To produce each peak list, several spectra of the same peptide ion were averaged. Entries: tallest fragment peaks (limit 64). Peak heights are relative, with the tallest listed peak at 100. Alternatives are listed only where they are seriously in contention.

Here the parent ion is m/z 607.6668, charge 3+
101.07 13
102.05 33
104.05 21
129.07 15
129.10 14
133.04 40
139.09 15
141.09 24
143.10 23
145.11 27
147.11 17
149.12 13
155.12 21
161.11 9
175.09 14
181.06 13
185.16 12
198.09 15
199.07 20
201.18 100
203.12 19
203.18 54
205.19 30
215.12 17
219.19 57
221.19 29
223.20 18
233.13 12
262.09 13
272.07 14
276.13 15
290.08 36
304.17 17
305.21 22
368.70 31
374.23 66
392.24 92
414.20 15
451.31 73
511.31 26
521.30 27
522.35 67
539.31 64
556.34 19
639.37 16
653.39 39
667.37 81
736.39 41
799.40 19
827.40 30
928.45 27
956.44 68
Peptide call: (+304.21)-SFQC(+57.02)ELVMAK(+304.21)
Posterior probability: 99%
Next best: none found
Mods: an iTRAQ 8-plex tag on the N-terminus, carbamidomethylation on C4 and an iTRAQ 8-plex tag on K10
Molecular formula: C66[13C]14H133N19[15N]2O22S2
Calculated monoisotopic mass: 1819.9786 Da
Bond coverage: 8 of 9
From protein: Ribulose bisphosphate carboxylase/oxygenase activase, chloroplastic (RCA, P10896)
Residues: 172-181
Species: Arabidopsis thaliana
Explained peaks: immonium Q = 101.07 | immonium E = 102.05 | immonium M = 104.05 | immonium C(cam) = 133.04 | intact tag = 305.21 | b1 = 392.24 | y1 = 451.31 | a2 = 511.31 | b2-H2O = 521.30 | y2 = 522.35 | b2 = 539.31 | a3 = 639.37 | y3 = 653.39 | b3 = 667.37 | a4 = 799.40 | b4 = 827.40 | a5 = 928.45 | b5 = 956.44

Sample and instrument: Taxon: Arabidopsis thaliana. Fragmented by HCD.